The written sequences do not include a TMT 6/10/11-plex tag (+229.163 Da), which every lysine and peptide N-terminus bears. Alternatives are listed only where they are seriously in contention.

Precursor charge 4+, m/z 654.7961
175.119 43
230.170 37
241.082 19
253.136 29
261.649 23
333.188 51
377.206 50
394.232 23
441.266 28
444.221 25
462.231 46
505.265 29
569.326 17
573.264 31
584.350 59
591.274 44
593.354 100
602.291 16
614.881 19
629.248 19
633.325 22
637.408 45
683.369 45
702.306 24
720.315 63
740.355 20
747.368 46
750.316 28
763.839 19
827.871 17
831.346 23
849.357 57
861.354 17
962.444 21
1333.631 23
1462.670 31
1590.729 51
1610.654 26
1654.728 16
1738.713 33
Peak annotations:
- 175.119: y1 +R
- 333.188: y3 +SA
- 462.231: y4 +E
- 591.274: y5 +E
- 720.315: y6 +E
- 849.357: y7 +E
- 962.444: y8 +L
- 629.248: y10++ +E(ca)Q
- 750.316: y12++ +LE
- 377.206: b1 +M(ox)
- 505.265: b2 +Q
- 633.325: b3 +Q
- 747.368: b4 +N
- 1654.728: b11
- 444.221: y4-H2O
- 573.264: y5-H2O
- 702.306: y6-H2O
- 831.346: y7-H2O
- 1610.654: y13-H2O
- 1738.713: y14-H2O
- 441.266: b2-CH4SO
- 569.326: b3-CH4SO
- 683.369: b4-CH4SO
- 1462.670: b10-CH4SO
- 1590.729: b11-CH4SO
- 230.170: intact tag
Top candidate: M(ox)QQNIQELEEQLEEEESAR plus a calcium ion in place of two protons (+37.947 Da), site not determined (prob. 90%)
From protein: Myosin-9 (MYH9, Q258K2)

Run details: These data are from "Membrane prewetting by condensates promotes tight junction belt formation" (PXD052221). This one is from Canis lupus familiaris. Time-resolved APEX2 proximity proteomics of ZO-1 in MDCK-II cells after a calcium switch, to follow how tight junction composition changes during belt assembly. Samples are compared with the calcium-depleted state (time zero) using TMT10plex labelling. Proteins were cut into peptides with trypsin. Mass spectrometer used: Orbitrap Fusion Lumos.